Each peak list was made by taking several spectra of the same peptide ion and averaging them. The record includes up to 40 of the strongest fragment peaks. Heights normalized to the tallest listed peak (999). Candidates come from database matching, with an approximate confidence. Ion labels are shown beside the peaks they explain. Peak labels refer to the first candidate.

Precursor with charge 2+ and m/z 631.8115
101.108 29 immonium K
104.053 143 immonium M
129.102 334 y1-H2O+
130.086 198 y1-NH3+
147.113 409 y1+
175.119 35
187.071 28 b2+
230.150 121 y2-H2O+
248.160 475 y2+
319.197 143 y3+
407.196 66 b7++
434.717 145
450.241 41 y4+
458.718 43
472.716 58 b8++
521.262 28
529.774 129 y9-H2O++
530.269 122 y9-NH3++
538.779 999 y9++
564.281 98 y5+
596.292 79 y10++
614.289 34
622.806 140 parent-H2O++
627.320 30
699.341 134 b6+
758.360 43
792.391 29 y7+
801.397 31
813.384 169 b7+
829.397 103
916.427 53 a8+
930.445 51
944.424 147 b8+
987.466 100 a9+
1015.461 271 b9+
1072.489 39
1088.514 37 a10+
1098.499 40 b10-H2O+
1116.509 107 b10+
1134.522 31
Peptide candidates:
- AN[Deamidated]QRLDNMATK (high)
Molecular formula: C50H87N17O19S
Calculated monoisotopic mass: 1261.6085 Da
Share of listed intensity explained: 88%
Source protein: Major outer membrane lipoprotein Lpp (lpp, P69776)

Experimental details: In terms of species, the sample is from Escherichia coli. How were the ions fragmented? By HCD.